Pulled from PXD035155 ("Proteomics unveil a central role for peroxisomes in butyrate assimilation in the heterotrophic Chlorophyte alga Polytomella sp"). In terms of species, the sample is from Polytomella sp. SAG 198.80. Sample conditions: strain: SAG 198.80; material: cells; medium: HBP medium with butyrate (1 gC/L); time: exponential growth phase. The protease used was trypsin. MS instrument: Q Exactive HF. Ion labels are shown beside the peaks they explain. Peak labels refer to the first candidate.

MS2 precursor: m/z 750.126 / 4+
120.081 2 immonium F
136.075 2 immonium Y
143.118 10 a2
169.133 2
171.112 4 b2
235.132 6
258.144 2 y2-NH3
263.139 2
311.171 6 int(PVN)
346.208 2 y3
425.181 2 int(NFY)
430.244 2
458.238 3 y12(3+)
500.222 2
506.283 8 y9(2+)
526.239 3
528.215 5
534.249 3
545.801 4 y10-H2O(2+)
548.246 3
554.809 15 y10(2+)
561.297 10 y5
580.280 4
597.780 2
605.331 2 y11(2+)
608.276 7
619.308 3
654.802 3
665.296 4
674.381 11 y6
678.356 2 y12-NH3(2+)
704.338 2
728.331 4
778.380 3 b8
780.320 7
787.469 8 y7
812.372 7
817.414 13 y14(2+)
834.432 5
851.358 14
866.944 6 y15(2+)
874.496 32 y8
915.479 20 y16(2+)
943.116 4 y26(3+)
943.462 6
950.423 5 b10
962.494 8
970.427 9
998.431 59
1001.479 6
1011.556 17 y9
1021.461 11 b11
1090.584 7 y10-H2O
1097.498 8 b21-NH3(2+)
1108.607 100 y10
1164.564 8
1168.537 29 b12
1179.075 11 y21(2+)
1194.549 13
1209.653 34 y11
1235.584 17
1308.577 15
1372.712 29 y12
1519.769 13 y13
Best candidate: AVGEGQVHGDAFPVNFYTPHSILSQAQK
Assignment confidence: 99%
Other candidates: n/a
Theoretical neutral mass: 2996.4781 Da; Matched intensity: 65%; Cleavages seen: 18 of 27; Protein: Mitochondrial ATP synthase subunit delta (PPAR00522_LOCUS737, E6PBK6); Order taken from the database: A1-V2, G3-V7, G9-D10, S24-Q25, A26-K28